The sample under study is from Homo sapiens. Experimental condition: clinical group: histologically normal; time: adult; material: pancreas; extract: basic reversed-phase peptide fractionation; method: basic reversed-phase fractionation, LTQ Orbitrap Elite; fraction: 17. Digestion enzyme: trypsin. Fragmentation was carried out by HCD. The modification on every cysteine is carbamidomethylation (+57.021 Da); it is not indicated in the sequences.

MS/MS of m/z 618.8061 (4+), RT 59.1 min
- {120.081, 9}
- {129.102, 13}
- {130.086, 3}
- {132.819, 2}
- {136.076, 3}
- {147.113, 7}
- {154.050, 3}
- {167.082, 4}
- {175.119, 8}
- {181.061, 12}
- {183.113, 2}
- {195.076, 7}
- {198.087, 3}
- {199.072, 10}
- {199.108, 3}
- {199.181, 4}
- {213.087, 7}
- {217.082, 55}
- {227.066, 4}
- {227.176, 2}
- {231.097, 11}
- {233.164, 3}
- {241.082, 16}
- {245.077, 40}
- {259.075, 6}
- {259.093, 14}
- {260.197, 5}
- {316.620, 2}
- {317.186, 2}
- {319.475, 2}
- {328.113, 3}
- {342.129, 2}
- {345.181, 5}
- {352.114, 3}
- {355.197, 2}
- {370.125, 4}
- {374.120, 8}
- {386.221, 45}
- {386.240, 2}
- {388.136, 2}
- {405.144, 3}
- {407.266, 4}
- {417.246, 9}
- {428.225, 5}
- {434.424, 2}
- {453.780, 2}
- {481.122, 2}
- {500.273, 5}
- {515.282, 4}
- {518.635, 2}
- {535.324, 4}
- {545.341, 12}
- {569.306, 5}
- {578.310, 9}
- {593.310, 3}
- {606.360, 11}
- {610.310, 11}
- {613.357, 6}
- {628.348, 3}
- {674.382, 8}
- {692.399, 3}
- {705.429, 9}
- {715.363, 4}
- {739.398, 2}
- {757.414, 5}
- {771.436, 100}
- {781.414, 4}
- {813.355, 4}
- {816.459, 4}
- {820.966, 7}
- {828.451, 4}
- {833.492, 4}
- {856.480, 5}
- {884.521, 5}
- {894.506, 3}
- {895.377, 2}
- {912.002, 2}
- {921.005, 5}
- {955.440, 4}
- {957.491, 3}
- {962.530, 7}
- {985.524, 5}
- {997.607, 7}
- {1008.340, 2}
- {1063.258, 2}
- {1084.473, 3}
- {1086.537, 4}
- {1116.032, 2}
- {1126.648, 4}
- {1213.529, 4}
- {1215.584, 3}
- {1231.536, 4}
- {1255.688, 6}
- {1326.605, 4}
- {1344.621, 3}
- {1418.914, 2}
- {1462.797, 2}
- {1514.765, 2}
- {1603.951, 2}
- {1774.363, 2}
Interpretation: DEEEEEASGLKEELIPEKLER
Certainty: near certain, 99%
Not ruled out: none in contention
PTMs: none | Elemental formula: C104H170N26O43 | Monoisotopic mass: 2471.1915 Da | Precursor error: +1.5 ppm | Explained intensity: 58% | Backbone bonds with an ion: 17 of 20 | Protein match: N-alpha-acetyltransferase 16, NatA auxiliary subunit (NAA16, Q6N069) | Position in protein: 629-649 | Protein's organism: Homo sapiens | Order not shown by the fragments: D1-E2, G9-L10, L19-E20
Ion assignments:
y1	175.119
y3	417.246
y4	545.341
y5	674.382
y6	771.436
y6++	386.221
y7	884.521
y8	997.607
y9	1126.648
y10	1255.688
y10++	628.348
y11++	692.399
y13+++	518.635
y14++	820.966
y15++	856.480
y16++	921.005
y17++	985.524
b2	245.077
b3	374.120
y16-H2O++	912.002
b2-H2O	227.066
b17-H2O++	955.440
a2	217.082
int LI-CO	199.181
int LI	227.176
int EE-CO	231.097
int EE-H2O	241.082
int EE	259.093
int PEK	355.197
int EEE-H2O	370.125
int SGLK	386.240
int EEE	388.136
int LKEE	500.273